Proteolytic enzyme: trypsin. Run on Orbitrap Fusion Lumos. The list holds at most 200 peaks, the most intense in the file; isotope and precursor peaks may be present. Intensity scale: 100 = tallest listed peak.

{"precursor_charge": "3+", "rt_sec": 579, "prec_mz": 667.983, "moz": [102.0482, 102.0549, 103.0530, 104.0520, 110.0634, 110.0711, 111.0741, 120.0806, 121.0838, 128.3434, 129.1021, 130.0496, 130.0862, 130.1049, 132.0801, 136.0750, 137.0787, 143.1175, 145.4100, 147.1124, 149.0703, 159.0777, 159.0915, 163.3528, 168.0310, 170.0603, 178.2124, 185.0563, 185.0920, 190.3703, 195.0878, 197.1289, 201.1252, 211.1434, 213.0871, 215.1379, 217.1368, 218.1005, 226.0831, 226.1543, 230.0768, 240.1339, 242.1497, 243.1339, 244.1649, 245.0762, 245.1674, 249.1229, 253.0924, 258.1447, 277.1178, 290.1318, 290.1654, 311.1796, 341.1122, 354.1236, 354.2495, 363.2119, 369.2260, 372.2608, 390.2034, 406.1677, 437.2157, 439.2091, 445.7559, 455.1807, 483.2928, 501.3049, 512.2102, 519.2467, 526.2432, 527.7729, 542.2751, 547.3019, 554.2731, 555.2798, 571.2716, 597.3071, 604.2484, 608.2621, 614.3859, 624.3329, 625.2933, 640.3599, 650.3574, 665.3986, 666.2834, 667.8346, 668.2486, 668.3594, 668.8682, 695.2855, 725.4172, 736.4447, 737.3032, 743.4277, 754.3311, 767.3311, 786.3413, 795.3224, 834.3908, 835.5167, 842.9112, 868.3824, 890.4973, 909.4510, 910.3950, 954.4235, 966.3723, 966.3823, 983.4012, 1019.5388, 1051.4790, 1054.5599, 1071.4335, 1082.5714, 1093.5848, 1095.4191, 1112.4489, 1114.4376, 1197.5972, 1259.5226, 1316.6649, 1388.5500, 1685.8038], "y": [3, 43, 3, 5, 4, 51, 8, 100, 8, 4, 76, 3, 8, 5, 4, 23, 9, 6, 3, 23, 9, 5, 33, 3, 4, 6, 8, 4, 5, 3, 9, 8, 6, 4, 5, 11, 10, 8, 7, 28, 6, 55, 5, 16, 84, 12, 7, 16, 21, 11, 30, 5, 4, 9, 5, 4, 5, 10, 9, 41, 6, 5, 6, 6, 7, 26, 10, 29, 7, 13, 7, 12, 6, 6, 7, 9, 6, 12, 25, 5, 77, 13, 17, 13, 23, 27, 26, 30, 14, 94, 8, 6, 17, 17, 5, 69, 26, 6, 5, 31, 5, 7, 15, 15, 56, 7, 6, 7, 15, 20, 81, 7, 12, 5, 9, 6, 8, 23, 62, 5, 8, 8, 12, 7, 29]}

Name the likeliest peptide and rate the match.
  WMHGLENDEFEIEKPK | 0.99

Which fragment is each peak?
147.1124 y1, 244.1649 y2, 372.2608 y3, 501.3049 y4, 614.3859 y5, 743.4277 y6, 890.4973 y7, 445.7559 y7^2, 1019.5388 y8, 842.9112 y14^2, 455.1807 b3, 512.2102 b4, 625.2933 b5, 754.3311 b6, 868.3824 b7, 983.4012 b8, 1112.4489 b9, 1259.5226 b10, 1388.5500 b11, 129.1021 y1-H2O, 130.0862 y1-NH3, 226.1543 y2-H2O, 354.2495 y3-H2O, 483.2928 y4-H2O, 242.1497 y4-H2O^2, 725.4172 y6-H2O, 363.2119 y6-H2O^2, 834.3908 y14-NH3^2, 966.3823 b8-NH3, 1095.4191 b9-NH3, 290.1318 a2, 195.0878 int. HG, 215.1379 int. LE-CO, 230.0768 int. ND, 240.1339 int. EK-H2O, 243.1339 int. LE, 245.0762 int. DE, 249.1229 int. EF-CO, 258.1447 int. EK, 277.1178 int. EF, 390.2034 int. FEI, 437.2157 int. HGLE, 439.2091 int. MHGL, 519.2467 int. EFEI, 102.0549 imm(E), 104.0520 imm(M), 110.0711 imm(H), 120.0806 imm(F), 159.0915 imm(W), 111.0741 imm(H) 13C, 121.0838 imm(F) 13C, 130.1049 y1-H2O 13C, 245.1674 y2 13C